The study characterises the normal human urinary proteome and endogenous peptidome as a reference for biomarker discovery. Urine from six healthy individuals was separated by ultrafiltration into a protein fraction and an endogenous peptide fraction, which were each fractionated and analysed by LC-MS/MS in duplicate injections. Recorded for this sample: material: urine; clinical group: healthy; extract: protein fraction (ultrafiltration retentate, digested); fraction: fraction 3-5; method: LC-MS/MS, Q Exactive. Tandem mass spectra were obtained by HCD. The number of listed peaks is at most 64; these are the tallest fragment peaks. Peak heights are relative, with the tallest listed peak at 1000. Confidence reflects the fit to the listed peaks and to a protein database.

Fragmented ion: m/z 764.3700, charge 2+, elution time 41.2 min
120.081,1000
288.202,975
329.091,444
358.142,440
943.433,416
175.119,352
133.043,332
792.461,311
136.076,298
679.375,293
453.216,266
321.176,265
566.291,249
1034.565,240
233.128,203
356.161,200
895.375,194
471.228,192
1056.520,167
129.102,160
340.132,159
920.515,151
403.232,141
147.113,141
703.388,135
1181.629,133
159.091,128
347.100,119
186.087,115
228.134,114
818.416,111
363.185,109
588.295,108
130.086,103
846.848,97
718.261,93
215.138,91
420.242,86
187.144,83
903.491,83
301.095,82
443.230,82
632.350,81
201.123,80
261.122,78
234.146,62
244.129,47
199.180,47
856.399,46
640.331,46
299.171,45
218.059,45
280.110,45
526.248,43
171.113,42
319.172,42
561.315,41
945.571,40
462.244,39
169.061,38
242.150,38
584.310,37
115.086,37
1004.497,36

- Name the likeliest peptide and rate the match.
  #1 EGC(cam)FNQLLYDIR (99%)

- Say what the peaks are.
  * 175.119 = y(1)
* 288.202 = y(2)
* 403.232 = y(3)
* 566.291 = y(4)
* 679.375 = y(5)
* 792.461 = y(6)
* 920.515 = y(7)
* 1034.565 = y(8)
* 1181.629 = y(9)
* 347.100 = b(3)
* 903.491 = y(7)-NH3
* 169.061 = b(2)-H2O
* 329.091 = b(3)-H2O
* 718.261 = b(6)-H2O
* 218.059 = internal-GC(cam)
* 242.150 = internal-QL
* 120.081 = Imm-F
* 133.043 = Imm-C(cam)
* 136.076 = Imm-Y

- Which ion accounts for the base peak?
  At m/z 120.081 the ion is Imm-F, which denotes the immonium ion of phenylalanine.